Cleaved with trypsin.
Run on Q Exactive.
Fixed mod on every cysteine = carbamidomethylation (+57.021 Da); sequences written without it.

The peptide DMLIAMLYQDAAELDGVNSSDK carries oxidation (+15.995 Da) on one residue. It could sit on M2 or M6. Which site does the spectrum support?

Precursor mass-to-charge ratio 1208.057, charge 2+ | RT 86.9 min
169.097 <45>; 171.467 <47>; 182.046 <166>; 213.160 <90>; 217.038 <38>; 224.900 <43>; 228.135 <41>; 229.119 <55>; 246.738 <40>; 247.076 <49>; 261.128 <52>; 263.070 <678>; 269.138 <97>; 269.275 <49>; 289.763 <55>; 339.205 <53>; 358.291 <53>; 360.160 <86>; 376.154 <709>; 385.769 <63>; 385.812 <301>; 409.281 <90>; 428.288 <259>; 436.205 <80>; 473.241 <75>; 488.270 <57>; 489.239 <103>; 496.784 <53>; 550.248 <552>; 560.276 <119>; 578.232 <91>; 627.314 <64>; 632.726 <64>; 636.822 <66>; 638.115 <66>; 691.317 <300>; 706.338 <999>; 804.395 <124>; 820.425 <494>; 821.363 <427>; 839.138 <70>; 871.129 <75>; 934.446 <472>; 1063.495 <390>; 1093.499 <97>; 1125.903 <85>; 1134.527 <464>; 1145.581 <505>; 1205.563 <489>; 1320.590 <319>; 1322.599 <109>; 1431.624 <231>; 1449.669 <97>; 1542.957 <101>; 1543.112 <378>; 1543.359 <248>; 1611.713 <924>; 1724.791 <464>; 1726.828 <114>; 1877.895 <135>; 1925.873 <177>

The observation of b(2) at 263.070, b(3) at 376.154 and b(5) at 560.276 is consistent with M2 and inconsistent with M6. The modification is assigned to M2: DM[+15.9949]LIAMLYQDAAELDGVNSSDK.

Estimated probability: 99%
Fragment ions:
y(4)	436.205
y(5)	550.248
y(7)	706.338
y(8)	821.363
y(9)	934.446
y(10)	1063.495
y(11)	1134.527
y(12)	1205.563
y(13)	1320.590
y(15)	1611.713
y(16)	1724.791
b(2)	263.070
b(3)	376.154
b(4)	489.239
b(5)	560.276
b(6)	691.317
b(7)	804.395
y(14)-NH3	1431.624
b(6)-CH4SO	627.314
internal LD	229.119
internal M[+15.9949]L	261.128